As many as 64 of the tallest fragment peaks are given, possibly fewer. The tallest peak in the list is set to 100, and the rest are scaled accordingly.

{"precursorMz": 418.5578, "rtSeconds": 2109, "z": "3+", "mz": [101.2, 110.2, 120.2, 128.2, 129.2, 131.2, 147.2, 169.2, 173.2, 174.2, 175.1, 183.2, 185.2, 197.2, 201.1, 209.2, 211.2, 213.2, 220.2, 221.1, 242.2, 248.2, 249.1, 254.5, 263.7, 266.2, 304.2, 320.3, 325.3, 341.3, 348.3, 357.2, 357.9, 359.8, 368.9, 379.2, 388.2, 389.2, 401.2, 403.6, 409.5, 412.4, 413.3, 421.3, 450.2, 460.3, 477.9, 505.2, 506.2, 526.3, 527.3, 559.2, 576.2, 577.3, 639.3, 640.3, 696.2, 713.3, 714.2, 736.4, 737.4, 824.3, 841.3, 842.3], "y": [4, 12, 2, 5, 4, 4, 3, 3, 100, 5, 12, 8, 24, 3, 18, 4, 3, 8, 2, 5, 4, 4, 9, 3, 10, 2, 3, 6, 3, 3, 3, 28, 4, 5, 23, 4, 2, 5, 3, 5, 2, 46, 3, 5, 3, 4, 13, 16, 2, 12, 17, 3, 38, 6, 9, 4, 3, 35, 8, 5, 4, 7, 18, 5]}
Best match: SLVIQHASNER
ID confidence: 0.99
PTMs: none | Elemental formula: C52H88N18O18 | Monoisotopic mass: 1252.6524 Da | Precursor mass error: -0.7 ppm | Intensity explained: 54% | Bonds covered: 8 of 10 | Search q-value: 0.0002 | Protein: Putative thymidylate kinase (SPN3US_0100, G5DEJ3) | Measured neutral mass: 1252.652 Da
Ions assigned: 110.2: H immonium | 173.2: a2+ | 175.1: y1+ | 201.1: b2+ | 304.2: y2+ | 357.2: y6++ | 401.2: y3-NH3+ | 421.3: y7++ | 477.9: y8++ | 505.2: y4+ | 506.2: y4+ isotope | 527.3: y9++ | 576.2: y5+ | 577.3: y5+ isotope | 713.3: y6+ | 714.2: y6+ isotope | 841.3: y7+ | 842.3: y7+ isotope

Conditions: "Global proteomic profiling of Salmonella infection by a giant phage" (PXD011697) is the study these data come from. The sample originates from Salmonella phage SPN3US. Digested with trypsin. Data were collected on Orbitrap Fusion Lumos. Fragment tolerance: 0.5 m/z.